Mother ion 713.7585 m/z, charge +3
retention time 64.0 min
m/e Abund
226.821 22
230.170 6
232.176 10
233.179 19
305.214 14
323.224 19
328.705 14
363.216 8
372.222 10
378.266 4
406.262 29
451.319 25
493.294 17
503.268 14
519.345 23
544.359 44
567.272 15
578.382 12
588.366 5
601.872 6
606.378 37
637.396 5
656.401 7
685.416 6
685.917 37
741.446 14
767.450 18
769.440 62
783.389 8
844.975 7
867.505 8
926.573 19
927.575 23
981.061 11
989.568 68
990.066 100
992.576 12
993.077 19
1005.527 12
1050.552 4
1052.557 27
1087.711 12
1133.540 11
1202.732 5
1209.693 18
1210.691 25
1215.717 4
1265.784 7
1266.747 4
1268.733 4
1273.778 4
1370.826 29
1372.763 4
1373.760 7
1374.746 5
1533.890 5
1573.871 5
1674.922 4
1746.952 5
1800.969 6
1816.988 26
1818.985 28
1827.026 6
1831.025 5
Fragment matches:
451.319: y1
1087.711: y4
544.359: y4^2
1202.732: y5
601.872: y5^2
1273.778: y6
637.396: y6^2
1370.826: y7
685.917: y7^2
1533.890: y8
767.450: y8^2
867.505: y10^2
406.262: b1
493.294: b2
606.378: b3
769.440: b4
1052.557: b7
844.975: b10^2
588.366: b3-18
378.266: a1
578.382: a3
741.446: a4
305.214: tag ion
Match: [TMTpro]-TSLYPADGFK[TMTpro]K[TMTpro]
Estimated confidence: secure
Could also be: none found
Mods: a TMTpro tag on the N-terminus, a TMTpro tag on K10 and a TMTpro tag on K11 | Chemical formula: C81[13C]21H162N16[15N]6O26 | Explained intensity: 41% | Bond coverage: 8 of 10 | Taxon: Bdellovibrio bacteriovorus | Measured neutral mass: 2138.254 Da | Order not shown by the fragments: G8-K10

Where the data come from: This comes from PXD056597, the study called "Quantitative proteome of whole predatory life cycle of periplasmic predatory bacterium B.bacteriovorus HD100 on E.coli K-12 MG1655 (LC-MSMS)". The analysed material came from Bdellovibrio bacteriovorus HD100. The peptides result from digestion with trypsin. These spectra were measured on Orbitrap Fusion Lumos.